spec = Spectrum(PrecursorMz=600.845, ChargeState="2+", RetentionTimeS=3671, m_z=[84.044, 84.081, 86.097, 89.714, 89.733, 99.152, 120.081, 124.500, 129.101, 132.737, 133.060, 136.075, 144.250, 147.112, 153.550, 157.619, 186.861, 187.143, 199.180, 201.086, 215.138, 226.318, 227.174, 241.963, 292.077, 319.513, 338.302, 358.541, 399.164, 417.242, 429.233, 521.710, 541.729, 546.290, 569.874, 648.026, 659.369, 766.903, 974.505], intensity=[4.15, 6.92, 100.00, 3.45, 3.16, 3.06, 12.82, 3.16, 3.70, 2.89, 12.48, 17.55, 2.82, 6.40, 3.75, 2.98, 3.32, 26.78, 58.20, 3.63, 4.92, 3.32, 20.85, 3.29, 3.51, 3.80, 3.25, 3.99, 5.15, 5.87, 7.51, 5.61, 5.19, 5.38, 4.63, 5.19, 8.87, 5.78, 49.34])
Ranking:
1) LLSDIIEAAQK [0.99]
Mods: none | Chemical formula: C53H93N13O18 | Precursor neutral mass: 1199.675 Da | Order not shown by the fragments: S3-D4, A8-Q10
Fragment matches:
mz,ion
147.112,y1
417.242,y4
546.290,y5
659.369,y6
974.505,y9
227.174,b2
429.233,b4
129.101,y1-H2O
199.180,a2
201.086,int EA
84.044,imm. E-H2O
84.081,imm. K-NH3
86.097,imm. L/I

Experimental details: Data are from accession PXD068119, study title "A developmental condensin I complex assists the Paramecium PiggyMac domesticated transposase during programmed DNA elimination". The sample is from Paramecium tetraurelia. The digesting enzyme was trypsin. Instrument for these spectra: timsTOF Pro 2.